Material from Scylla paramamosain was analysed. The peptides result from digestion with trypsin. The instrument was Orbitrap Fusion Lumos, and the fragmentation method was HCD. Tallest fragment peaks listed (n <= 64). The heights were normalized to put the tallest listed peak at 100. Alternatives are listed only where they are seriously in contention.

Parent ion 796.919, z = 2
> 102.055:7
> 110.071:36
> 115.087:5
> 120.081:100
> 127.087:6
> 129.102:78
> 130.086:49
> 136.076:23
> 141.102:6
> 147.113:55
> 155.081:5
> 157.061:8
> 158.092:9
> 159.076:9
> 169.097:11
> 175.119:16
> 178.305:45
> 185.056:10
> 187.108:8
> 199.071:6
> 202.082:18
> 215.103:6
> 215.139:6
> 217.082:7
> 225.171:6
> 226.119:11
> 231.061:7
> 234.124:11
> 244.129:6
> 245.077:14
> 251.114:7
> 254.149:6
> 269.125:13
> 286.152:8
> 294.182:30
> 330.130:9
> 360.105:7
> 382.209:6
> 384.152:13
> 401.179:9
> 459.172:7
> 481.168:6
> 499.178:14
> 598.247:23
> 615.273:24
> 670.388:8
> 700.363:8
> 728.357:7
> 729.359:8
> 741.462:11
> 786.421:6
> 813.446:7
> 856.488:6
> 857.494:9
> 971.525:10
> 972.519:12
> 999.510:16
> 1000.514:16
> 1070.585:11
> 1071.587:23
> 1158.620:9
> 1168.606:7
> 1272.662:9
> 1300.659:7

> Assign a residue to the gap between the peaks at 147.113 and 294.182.
Delta = 147.069; match: phenylalanine (F) (residue mass 147.068).

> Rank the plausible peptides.
#1 VDDERIITGVSNFK | 0.99

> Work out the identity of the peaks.
147.113: y_1
294.182: y_2
215.103: b_2
330.130: b_3
459.172: b_4
615.273: b_5
728.357: b_6
999.510: b_9
129.102: y_1-H2O
130.086: y_1-NH3
598.247: b_5-NH3
187.108: a_2
700.363: a_6
226.119: int(GVS-H2O)
244.129: int(GVS)
360.105: int(DDE)
401.179: int(DER)
102.055: imm. E
120.081: imm. F
1000.514: b_9 isotope

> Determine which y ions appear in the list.
y1 and y2.